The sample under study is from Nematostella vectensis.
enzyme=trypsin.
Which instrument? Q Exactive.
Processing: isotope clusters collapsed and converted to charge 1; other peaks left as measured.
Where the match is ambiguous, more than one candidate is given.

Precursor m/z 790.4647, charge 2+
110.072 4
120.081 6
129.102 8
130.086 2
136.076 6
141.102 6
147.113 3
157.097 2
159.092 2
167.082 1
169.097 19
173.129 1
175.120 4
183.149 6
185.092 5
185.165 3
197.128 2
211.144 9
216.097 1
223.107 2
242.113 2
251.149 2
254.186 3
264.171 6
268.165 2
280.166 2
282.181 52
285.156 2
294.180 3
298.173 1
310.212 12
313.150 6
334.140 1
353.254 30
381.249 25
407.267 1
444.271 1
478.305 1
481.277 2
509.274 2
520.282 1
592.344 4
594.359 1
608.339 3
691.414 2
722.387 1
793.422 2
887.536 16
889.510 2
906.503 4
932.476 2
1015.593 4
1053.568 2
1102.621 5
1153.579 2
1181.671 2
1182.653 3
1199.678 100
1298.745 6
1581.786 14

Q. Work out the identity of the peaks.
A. 120.081 immonium F; 129.102 y1-H2O; 130.086 y1-NH3; 141.102 a2; 147.113 y1; 157.097 internal PS-CO; 167.082 internal PS-H2O; 169.097 b2; 183.149 internal PL-CO; 185.092 internal PS; 197.128 internal VP; 211.144 internal PL; 216.097 internal SGA; 242.113 internal PSG; 254.186 a3; 264.171 b3-H2O; 268.165 internal APV; 282.181 b3; 285.156 internal VNA; 294.180 y2; 310.212 internal PLV; 313.150 internal PSGA; 353.254 a4; 381.249 b4; 407.267 y3; 444.271 y8 2+; 478.305 b5; 481.277 internal PVVNA; 509.274 internal PSGAPV; 592.344 y5; 594.359 internal PVVNAL; 691.414 y6; 887.536 y8; 889.510 b10; 1015.593 y10; 1102.621 b12; 1181.671 y12-H2O; 1182.653 y12-NH3; 1199.678 y12; 1298.745 y13

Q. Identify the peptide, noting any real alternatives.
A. APLVPSGAPVVNALFK (confident)

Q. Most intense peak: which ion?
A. m/z: 1199.678 | Ion: y12 | Description: the last 12 residues (PSGAPVVNALFK), charge 1+

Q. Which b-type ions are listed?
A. b2, b3, b4, b5, b10 and b12.